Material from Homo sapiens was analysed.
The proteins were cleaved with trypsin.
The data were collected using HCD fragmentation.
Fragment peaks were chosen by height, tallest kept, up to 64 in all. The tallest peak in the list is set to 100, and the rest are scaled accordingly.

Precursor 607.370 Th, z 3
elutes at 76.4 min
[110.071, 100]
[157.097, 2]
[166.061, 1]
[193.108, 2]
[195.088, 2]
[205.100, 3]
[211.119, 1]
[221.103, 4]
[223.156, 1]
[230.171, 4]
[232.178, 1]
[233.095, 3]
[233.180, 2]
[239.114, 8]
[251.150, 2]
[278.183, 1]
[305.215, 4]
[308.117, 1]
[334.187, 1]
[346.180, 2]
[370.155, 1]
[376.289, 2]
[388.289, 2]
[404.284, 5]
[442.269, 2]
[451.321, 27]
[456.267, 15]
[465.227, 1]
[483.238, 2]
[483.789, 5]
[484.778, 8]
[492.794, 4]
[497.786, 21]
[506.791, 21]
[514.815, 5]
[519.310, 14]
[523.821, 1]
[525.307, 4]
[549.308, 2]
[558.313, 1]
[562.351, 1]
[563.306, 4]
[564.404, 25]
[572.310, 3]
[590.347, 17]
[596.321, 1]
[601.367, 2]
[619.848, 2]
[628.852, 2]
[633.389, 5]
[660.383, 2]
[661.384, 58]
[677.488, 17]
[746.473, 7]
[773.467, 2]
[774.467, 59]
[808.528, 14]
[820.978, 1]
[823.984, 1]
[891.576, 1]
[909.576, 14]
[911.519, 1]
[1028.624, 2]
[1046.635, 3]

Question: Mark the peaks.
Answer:
- 451.321: y1 +K(+304.21)
- 564.404: y2 +L
- 677.488: y3 +L
- 808.528: y4 +M
- 909.576: y5 +T
- 1046.635: y6 +H
- 523.821: y6^2
- 404.284: b1 +(+304.21)-V
- 519.310: b2 +D
- 590.347: b3 +A
- 661.384: b4 +A
- 774.467: b5 +L
- 911.519: b6 +H
- 456.267: b6^2
- 506.791: b7^2 +T
- 572.310: b8^2 +M
- 628.852: b9^2 +L
- 1028.624: y6-H2O
- 514.815: y6-H2O^2
- 497.786: b7-H2O^2
- 563.306: b8-H2O^2
- 619.848: b9-H2O^2
- 376.289: a1
- 562.351: a3
- 633.389: a4
- 746.473: a5
- 601.367: precursor-H2O^3
- 205.100: internal-TM-CO
- 211.119: internal-HT-CO
- 221.103: internal-HT-H2O
- 223.156: internal-LH-CO
- 233.095: internal-TM
- 239.114: internal-HT
- 251.150: internal-LH
- 346.180: internal-TML
- 370.155: internal-HTM
- 483.238: internal-LHTM
- 110.071: immonium H
- 305.215: whole tag

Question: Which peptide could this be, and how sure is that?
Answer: (+304.21)-VDAALHTMLLK(+304.21)
Confidence: 99%

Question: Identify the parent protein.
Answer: N-alpha-acetyltransferase 35, NatC auxiliary subunit (NAA35, Q5VZE5), residues 467 to 477.

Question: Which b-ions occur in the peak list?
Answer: b1, b2, b3, b4, b5, b6, b7, b8 and b9.